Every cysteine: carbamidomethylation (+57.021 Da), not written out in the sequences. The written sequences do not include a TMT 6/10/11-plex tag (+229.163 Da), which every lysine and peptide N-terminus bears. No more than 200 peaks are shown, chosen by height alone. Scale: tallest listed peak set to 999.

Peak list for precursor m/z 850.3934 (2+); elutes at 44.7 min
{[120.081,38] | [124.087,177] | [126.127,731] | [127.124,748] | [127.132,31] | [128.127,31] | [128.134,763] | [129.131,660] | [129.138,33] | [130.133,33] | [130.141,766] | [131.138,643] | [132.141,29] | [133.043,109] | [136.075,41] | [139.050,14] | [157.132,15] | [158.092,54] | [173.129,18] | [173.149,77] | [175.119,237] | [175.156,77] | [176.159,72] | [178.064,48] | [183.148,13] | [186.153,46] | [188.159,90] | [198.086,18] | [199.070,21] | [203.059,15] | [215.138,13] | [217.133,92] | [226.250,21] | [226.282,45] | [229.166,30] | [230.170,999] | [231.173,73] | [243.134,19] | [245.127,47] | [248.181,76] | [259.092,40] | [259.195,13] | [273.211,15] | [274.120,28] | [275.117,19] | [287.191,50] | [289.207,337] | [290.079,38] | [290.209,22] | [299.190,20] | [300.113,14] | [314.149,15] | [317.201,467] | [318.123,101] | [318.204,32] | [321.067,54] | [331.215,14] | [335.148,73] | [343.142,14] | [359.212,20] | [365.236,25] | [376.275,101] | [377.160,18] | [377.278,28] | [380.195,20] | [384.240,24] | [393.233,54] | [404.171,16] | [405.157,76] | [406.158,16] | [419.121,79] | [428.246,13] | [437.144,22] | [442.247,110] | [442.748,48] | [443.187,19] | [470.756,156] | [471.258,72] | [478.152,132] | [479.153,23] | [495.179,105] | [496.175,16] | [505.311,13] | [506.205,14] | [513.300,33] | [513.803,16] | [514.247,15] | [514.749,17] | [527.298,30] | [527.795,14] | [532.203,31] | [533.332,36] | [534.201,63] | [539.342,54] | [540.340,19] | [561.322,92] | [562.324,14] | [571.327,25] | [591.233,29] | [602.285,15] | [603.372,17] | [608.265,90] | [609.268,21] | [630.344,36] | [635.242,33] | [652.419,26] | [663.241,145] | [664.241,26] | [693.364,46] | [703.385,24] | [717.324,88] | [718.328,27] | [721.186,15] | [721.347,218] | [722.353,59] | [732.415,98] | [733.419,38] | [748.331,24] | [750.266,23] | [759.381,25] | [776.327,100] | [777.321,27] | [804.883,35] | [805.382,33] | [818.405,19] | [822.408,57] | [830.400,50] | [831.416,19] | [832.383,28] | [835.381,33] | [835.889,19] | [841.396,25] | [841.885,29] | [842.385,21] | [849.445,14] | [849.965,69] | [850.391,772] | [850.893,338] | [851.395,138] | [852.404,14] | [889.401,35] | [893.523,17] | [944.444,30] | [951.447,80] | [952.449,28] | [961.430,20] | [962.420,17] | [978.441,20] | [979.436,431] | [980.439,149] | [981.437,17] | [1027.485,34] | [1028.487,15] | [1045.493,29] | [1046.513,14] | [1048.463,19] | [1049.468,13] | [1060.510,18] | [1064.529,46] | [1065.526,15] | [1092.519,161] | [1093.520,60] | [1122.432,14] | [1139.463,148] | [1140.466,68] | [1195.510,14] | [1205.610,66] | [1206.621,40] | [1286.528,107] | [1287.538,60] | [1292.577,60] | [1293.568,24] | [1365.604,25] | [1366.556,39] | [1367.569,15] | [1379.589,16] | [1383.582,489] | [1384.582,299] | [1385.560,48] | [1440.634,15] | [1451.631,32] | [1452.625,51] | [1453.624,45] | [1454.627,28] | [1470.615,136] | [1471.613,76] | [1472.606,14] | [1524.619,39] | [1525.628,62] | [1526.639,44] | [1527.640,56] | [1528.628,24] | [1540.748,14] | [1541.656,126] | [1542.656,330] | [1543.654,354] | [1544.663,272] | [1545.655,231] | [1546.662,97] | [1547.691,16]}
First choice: SPFCEEIICCR
Conf.: high, 99%
Mods: only the fixed ones
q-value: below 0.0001
Organism: Homo sapiens
Measured neutral mass: 1698.772 Da
Order not shown by the fragments: none
Assignments:
  230.170 cleaved tag
  850.391 precursor^2
  130.141 reporter
  128.134 reporter
  127.124 reporter
  126.127 reporter
  129.131 reporter
  131.138 reporter
  1383.582 y10
  317.201 b1
  979.436 b6
  850.893 precursor^2 isotope
  289.207 a1
  1384.582 y10 isotope
  175.119 y1
  721.347 b4
  1092.519 b7
  980.439 b6 isotope
  1139.463 y8
  663.241 int PFCEE
  851.395 precursor^2 2nd isotope
  478.152 y3-NH3
  133.043 imm(C(cam))
  1286.528 y9
  495.179 y3
  318.123 y2-NH3
  776.327 int PFCEEI
  561.322 b3
  608.265 y4
  951.447 a6
  419.121 int CEE
  405.157 int PFC
  231.173 cleaved tag isotope
  335.148 y2
  1140.466 y8 isotope
  1205.610 b8
  534.201 int PFCE
  1287.538 y9 isotope
  1093.520 b7 isotope
  722.353 b4 isotope
  158.092 y1-NH3
  1064.529 a7
  1206.621 b8 isotope
  1366.556 y10-NH3
  120.081 imm(F)
  533.332 a3
  129.138 reporter
  130.133 reporter
  318.204 b1 isotope
  532.203 int CEEI
  127.132 reporter
  128.127 reporter
  841.885 precursor-NH3^2
  132.141 reporter isotope
  591.233 y4-NH3
  832.383 b5-H2O
  952.449 a6 isotope
  664.241 int PFCEE isotope
  479.153 y3-NH3 isotope
  290.209 a1 isotope
  842.385 precursor-NH3^2 isotope
  609.268 y4 isotope
  961.430 b6-H2O
  981.437 b6 2nd isotope
  406.158 int PFC isotope
  1367.569 y10-NH3 isotope
  1065.526 a7 isotope
  562.324 b3 isotope
  1122.432 y8-NH3

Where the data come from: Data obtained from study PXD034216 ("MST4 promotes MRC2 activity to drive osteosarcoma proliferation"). The biological source of the sample is Homo sapiens. Sample details: strain: SaOS-2; material: osteosarcoma cells; tmt mix: MST4 overexpression and empty vector control, three replicates each. Proteins were digested with trypsin. Peptides were fragmented with HCD and the spectra were recorded on Orbitrap Fusion.